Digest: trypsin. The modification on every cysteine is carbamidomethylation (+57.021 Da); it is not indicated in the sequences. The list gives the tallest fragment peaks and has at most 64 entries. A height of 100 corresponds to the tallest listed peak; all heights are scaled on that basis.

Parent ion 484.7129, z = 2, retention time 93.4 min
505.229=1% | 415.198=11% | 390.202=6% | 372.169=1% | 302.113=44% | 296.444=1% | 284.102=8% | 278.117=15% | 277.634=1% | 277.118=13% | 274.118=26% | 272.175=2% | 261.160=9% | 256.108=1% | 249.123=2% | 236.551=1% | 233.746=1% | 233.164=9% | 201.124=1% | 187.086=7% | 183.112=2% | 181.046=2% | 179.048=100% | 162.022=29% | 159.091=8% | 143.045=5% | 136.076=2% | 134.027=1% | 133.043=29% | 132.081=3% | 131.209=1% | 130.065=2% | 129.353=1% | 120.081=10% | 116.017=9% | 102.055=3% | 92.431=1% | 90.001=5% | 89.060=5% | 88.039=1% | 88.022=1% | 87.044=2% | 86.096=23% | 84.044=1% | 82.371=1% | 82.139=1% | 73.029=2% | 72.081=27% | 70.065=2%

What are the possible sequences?
DWIFEVC (0.95)

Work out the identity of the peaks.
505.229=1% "unknown" | 415.198=11% "b3" | 390.202=6% "int IFE" | 372.169=1% "unknown" | 302.113=44% "b2" | 296.444=1% "unknown" | 284.102=8% "b2-H2O" | 278.117=15% "y2" | 277.634=1% "unknown" | 277.118=13% "int FE" | 274.118=26% "a2" | 272.175=2% "unknown" | 261.160=9% "int IF" | 256.108=1% "unknown" | 249.123=2% "int FE-CO" | 236.551=1% "unknown" | 233.746=1% "unknown" | 233.164=9% "int IF-CO" | 201.124=1% "unknown" | 187.086=7% "unknown" | 183.112=2% "unknown" | 181.046=2% "unknown" | 179.048=100% "y1" | 162.022=29% "unknown" | 159.091=8% "immonium W" | 143.045=5% "unknown" | 136.076=2% "unknown" | 134.027=1% "unknown" | 133.043=29% "immonium C(cam)" | 132.081=3% "unknown" | 131.209=1% "unknown" | 130.065=2% "unknown" | 129.353=1% "unknown" | 120.081=10% "immonium F" | 116.017=9% "unknown" | 102.055=3% "immonium E" | 92.431=1% "unknown" | 90.001=5% "unknown" | 89.060=5% "unknown" | 88.039=1% "a1" | 88.022=1% "unknown" | 87.044=2% "unknown" | 86.096=23% "immonium L/I" | 84.044=1% "immonium E-H2O" | 82.371=1% "unknown" | 82.139=1% "unknown" | 73.029=2% "unknown" | 72.081=27% "immonium V" | 70.065=2% "unknown"